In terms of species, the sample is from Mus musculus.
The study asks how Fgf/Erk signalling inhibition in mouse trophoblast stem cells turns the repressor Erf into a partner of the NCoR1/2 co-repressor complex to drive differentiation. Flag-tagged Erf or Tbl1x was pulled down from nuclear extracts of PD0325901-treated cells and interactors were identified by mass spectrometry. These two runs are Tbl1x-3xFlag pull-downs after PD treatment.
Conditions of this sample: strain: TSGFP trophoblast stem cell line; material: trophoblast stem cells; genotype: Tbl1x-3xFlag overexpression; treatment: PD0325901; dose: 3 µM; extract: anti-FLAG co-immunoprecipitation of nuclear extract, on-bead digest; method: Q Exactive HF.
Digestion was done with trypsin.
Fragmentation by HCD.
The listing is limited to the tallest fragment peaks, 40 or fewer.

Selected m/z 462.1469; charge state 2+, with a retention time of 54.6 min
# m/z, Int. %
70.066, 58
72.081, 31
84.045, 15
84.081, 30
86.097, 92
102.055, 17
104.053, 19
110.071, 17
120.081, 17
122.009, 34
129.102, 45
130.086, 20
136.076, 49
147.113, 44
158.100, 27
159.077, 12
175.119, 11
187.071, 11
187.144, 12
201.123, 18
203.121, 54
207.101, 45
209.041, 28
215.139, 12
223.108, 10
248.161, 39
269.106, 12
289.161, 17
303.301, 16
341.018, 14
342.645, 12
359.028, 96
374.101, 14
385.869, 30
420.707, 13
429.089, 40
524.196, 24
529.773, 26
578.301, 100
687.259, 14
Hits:
- C[Methylthio]SYC[Methylthio]NNK: 95%
PTMs: methylthio (MMTS) blocking on C1 and methylthio (MMTS) blocking on C4 | Calculated monoisotopic mass: 922.2806 Da | Share of listed intensity explained: 24% | Backbone bonds with an ion: 3 of 6 | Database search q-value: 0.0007 | Protein match: LIM domain and actin-binding protein 1 (Lima1, Q9ERG0) | Position in protein: 415-421
Identified fragments: 136.08 -> imm(Y); 129.10 -> y1-H2O; 147.11 -> y1; 122.01 -> a1; 84.08 -> imm(K-NH3); 209.04 -> a2; 524.20 -> y4; 130.09 -> y1-NH3; 687.26 -> y5